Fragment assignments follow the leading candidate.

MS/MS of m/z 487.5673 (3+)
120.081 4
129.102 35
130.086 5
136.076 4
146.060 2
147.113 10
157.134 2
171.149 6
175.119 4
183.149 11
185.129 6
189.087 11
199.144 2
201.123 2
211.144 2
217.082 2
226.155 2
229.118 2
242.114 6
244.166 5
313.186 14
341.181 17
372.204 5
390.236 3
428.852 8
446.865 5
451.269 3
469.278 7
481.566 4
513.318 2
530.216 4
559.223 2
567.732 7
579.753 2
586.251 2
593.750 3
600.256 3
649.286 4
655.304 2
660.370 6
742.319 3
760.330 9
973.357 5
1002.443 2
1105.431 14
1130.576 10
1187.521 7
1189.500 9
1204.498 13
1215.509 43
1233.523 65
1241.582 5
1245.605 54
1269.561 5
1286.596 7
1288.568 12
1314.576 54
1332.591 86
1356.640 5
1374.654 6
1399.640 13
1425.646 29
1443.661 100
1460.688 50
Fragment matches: none made
Proposed peptide: no confident match
Precursor neutral mass: 1459.680 Da

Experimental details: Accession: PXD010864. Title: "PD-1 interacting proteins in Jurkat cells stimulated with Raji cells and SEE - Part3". Sample species: Homo sapiens. Experimental condition: strain: Jurkat T cells with Raji B cells; material: cell lysate; extract: Strep-Tactin affinity purification of PD-1 complexes. The peptides come from proteins digested with trypsin. Recorded on Orbitrap Fusion Lumos. Fragments with a clear isotope pattern were recalculated as singly charged ions.